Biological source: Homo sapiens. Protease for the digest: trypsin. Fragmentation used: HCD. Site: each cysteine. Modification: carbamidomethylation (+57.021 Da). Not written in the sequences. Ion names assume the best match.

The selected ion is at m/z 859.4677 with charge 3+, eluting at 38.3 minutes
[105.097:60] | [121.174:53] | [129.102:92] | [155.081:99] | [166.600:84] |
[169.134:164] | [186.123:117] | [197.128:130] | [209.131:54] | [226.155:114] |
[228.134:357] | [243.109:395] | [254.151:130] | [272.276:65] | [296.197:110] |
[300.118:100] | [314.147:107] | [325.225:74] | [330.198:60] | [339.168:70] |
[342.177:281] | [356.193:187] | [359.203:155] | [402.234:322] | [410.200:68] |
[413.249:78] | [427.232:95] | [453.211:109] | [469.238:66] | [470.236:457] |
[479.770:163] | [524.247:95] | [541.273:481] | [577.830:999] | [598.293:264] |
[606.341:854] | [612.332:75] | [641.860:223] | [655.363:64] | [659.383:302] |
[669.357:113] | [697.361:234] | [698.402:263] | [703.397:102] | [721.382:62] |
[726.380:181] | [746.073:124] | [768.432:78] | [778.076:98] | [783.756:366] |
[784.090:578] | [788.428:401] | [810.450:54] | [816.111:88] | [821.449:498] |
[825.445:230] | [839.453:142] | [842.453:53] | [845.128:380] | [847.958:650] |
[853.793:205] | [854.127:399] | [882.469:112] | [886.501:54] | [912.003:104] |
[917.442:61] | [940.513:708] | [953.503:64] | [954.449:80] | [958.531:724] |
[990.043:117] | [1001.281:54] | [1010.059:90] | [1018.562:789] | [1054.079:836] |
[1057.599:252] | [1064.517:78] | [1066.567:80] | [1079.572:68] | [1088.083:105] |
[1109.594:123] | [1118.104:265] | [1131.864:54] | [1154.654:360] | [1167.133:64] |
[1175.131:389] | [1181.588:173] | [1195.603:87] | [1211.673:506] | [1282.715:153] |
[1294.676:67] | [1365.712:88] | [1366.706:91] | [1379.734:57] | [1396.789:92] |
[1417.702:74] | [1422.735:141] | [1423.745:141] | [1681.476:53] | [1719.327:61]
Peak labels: 402.234 -> y4+; 659.383 -> y6+ +TR; 330.198 -> y6++; 788.428 -> y7+ +E; 958.531 -> y9+ +VA; 479.770 -> y9++; 1057.599 -> y10+ +V; 1154.654 -> y11+ +P; 577.830 -> y11++; 1211.673 -> y12+ +G; 606.341 -> y12++; 1282.715 -> y13+ +A; 641.860 -> y13++; 698.402 -> y14++ +L; 847.958 -> y17++ +PSD; 912.003 -> y18++ +K; 940.513 -> y19++ +G; 990.043 -> y20++ +V; 1018.562 -> y21++ +G; 1054.079 -> y22++ +A; 1118.104 -> y23++ +Q; 1175.131 -> y24++ +N; 783.756 -> y24+++; 821.449 -> y25+++ +I; 228.134 -> b2+ +(+43.01)-AI; 342.177 -> b3+ +N; 470.236 -> b4+ +Q; 541.273 -> b5+ +A; 598.293 -> b6+ +G; 697.361 -> b7+ +V; 1066.567 -> b11+; 1181.588 -> b12+ +D; 1294.676 -> b13+ +L; 1365.712 -> b14+ +A; 1422.735 -> b15+ +G; 1088.083 -> b22++; 129.102 -> y1-H2O+; 1109.594 -> y23-NH3++; 453.211 -> b4-NH3+; 524.247 -> b5-NH3+; 1079.572 -> b22-NH3++; 853.793 -> precursor-NH3+++; 155.081 -> internal GP; 169.134 -> internal PV-CO; 186.123 -> internal GK; 197.128 -> internal PV; 226.155 -> internal KP; 243.109 -> internal NQ; 254.151 -> internal GPV; 296.197 -> internal PVV; 300.118 -> internal PSD; 314.147 -> internal NQA; 356.193 -> internal INQ; 427.232 -> internal INQA; 784.090 -> y24+++ iso1; 854.127 -> precursor-NH3+++ iso1; 1366.706 -> b14+ iso1; 1423.745 -> b15+ iso1
Peptide: (+43.01)-AINQAGVGKPSDLAGPVVAETRPGTK
Confidence: confident, 99%
Calculated monoisotopic mass: 2575.3718 Da | Matched intensity: 81% | Protein: Myomesin-1 (MYOM1, P52179) | Protein's organism: Homo sapiens | Residues whose order the peaks leave open: P10-S11, V18-A19, T21-R22, P23-K26